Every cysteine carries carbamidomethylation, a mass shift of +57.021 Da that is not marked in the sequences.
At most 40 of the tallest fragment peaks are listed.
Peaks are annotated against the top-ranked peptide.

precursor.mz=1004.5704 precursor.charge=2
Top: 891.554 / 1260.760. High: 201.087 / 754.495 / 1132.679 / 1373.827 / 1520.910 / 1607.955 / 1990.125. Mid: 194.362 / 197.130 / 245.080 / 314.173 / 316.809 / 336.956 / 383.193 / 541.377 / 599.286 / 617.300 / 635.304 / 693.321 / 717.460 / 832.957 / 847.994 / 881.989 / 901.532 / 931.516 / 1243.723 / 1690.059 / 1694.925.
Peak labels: y(5) (541.377) | y(7) +GR (754.495) | y(8) +H (891.554) | y(10) +QI (1132.679) | y(11) +Q (1260.760) | y(12) +I (1373.827) | y(13) +F (1520.910) | y(14) +S (1607.955) | y(15)^2 +S (847.994) | b(2) +EA (201.087) | b(3) +L (314.173) | b(6) +SSF (635.304) | b(16)^2 (881.989) | b(17)^2 +V (931.516) | y(11)-NH3 (1243.723) | b(4)-H2O (383.193) | b(6)-H2O (617.300) | int PV (197.130)
Candidate sequences: {"EALSSFIQQIHGRPVVVK": 0.99}
Mods: none
Calculated mass: 2007.1265 Da
Matched intensity: 79%
Backbone bonds with an ion: 12 of 17
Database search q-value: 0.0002
Order taken from the database: E1-A2, Q9-I10, G12-R13, P14-V16

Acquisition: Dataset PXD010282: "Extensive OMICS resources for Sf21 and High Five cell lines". Species in the dataset: Spodoptera frugiperda and Trichoplusia ni. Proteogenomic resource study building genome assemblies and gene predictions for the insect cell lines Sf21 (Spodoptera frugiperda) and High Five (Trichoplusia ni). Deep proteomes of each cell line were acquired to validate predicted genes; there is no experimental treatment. Conditions of this sample: strain: High Five; material: cells; extract: tryptic peptides, high pH reversed-phase prefractionated; method: MaxQuant Andromeda peak list, HCD FTMS. Proteolysis was carried out with trypsin. Processing: isotope clusters collapsed and converted to charge 1; other peaks left as measured.